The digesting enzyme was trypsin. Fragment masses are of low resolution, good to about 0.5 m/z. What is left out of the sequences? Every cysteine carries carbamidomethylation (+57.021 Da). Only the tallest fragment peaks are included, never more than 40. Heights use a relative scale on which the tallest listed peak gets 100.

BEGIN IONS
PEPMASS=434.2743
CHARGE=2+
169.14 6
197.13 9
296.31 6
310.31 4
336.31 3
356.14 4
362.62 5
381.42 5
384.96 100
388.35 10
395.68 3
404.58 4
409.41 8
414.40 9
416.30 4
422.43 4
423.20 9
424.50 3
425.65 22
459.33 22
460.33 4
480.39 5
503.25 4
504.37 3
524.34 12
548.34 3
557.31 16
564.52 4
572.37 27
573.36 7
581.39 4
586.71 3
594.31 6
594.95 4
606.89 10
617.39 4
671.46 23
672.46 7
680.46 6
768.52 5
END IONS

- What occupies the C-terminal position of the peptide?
  Residue: arginine (R).

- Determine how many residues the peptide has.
  8 residues.

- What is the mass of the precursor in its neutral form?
  Result 866.534 Da; calc: (m/z − 1.00728) × 2.

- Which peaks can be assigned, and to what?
  169.14 = a2; 197.13 = b2; 296.31 = b3; 336.31 = y6^2+; 384.96 = y7^2+; 388.35 = y3; 409.41 = b4; 425.65 = parent-H2O^2+; 459.33 = y4; 460.33 = y4 iso1; 480.39 = b5; 572.37 = y5; 573.36 = y5 iso1; 671.46 = y6; 672.46 = y6 iso1; 768.52 = y7

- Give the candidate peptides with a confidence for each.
  1. VPVLAVNR [confident]